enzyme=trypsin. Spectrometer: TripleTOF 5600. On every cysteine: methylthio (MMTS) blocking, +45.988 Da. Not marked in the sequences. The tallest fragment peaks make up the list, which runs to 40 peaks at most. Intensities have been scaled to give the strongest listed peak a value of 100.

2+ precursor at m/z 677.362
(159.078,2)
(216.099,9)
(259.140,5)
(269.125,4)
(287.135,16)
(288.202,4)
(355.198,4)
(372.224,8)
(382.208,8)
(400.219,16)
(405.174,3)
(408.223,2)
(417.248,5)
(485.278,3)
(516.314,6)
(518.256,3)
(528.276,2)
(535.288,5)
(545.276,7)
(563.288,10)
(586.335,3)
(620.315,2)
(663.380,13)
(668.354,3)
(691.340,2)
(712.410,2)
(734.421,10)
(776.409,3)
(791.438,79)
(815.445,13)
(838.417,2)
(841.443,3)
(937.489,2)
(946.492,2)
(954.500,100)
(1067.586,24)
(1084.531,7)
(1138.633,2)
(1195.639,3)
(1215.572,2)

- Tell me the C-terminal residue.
  It is arginine (R).

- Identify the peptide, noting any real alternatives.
  - TGGALYGAFVELR	0.99

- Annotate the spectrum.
  b2 159.08 | b3 216.10 | a4 259.14 | b4-H2O 269.13 | b4 287.14 | y2 288.20 | a5 372.22 | b5-H2O 382.21 | b5 400.22 | y3 417.25 | y4 516.31 | a6 535.29 | b6-H2O 545.28 | b6 563.29 | b7 620.32 | y5 663.38 | p-H2O^2 668.35 | b8 691.34 | y6 734.42 | y7 791.44 | b9 838.42 | b10 937.49 | y8 954.50 | y9 1067.59 | y10 1138.63 | y11 1195.64

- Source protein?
  Uncharacterized protein (Tb09.160.2960, Q38FA6), residues 82 to 94.